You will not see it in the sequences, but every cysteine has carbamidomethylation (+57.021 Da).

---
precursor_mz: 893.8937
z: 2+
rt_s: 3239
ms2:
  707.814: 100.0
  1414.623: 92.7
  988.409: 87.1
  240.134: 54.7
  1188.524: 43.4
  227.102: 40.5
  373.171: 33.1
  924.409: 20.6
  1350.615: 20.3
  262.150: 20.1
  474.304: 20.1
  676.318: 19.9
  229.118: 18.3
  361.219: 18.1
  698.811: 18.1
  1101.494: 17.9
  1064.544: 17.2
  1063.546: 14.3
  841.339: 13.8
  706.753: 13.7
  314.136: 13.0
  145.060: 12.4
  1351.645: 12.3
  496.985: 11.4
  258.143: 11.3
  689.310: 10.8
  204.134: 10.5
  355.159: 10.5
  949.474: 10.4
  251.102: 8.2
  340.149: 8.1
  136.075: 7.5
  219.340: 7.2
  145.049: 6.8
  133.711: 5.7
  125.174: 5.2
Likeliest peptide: GSLDPESIFEM[+15.9949]METGK, probability 50% or GSLDPESIFEMM[+15.9949]ETGK, probability 45%
Protein: Exosome complex component RRP42 (EXOSC7, Q15024) | Protein's organism: Homo sapiens
Fragment ions (first sequence): b2+ = 145.060, y2+ = 204.134, int PE = 227.102, int LD = 229.118, b3-H2O+ = 240.134, b3+ = 258.143, int PES = 314.136, b4-H2O+ = 355.159, b4+ = 373.171, y12-H2O++ = 698.811, y12++ = 707.814, y7+ = 841.339, y8-CH4SO+ = 924.409, y8+ = 988.409, y9+ = 1101.494, y10+ = 1188.524, y12-CH4SO+ = 1350.615, y12+ = 1414.623

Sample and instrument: Biological source: Homo sapiens. Protease: trypsin. Fragment ions were generated by HCD.